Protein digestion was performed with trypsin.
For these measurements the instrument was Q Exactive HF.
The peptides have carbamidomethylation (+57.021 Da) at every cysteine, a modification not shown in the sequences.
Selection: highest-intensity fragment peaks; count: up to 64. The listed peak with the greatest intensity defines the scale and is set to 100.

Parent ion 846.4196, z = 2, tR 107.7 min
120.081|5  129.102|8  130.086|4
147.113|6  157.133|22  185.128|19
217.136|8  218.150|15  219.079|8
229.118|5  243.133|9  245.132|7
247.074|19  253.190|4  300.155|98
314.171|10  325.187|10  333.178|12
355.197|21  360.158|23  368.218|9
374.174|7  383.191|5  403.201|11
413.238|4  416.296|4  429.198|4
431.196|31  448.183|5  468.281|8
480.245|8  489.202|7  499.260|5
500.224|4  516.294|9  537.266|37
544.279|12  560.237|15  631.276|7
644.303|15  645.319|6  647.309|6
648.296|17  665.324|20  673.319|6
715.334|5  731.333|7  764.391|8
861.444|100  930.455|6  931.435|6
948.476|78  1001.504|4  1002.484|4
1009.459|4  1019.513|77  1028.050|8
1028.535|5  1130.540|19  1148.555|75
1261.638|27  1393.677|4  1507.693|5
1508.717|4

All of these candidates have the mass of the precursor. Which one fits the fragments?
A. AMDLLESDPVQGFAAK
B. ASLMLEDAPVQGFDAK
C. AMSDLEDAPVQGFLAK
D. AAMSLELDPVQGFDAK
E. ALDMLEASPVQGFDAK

E
For the b and y ions, the match counts are 8 for A, 11 for B, 2 for C, 8 for D and 17 for E.

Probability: 99%
Interpreted peaks:
  861.44 y8
  300.16 b3
  948.48 y9
  1019.51 y10
  1148.56 y11
  537.27 y5
  431.20 b4
  1261.64 y12
  360.16 int(LDM)
  157.13 a2
  355.20 int(ASPV)
  665.32 y6
  185.13 b2
  1130.54 y11-H2O
  247.07 int(DM)
  648.30 y6-NH3
  218.15 y2
  644.30 int(PVQGFD)
  333.18 y3
  544.28 b5
  403.20 a4
  314.17 int(LEA)
  325.19 int(PVQ)
  243.13 int(LE)
  217.14 int(ML-CO)
  129.10 y1-H2O
  480.25 y4
  764.39 y7
  219.08 int(DM-CO)
  245.13 int(ML)
  374.17 int(MLE)
  489.20 int(DMLE)
  147.11 y1
  673.32 b6
  647.31 y6-H2O
  448.18 int(QGFD)
  229.12 int(LD)
  120.08 Imm-F
  130.09 y1-NH3
  1001.50 y10-H2O
  1002.48 y10-NH3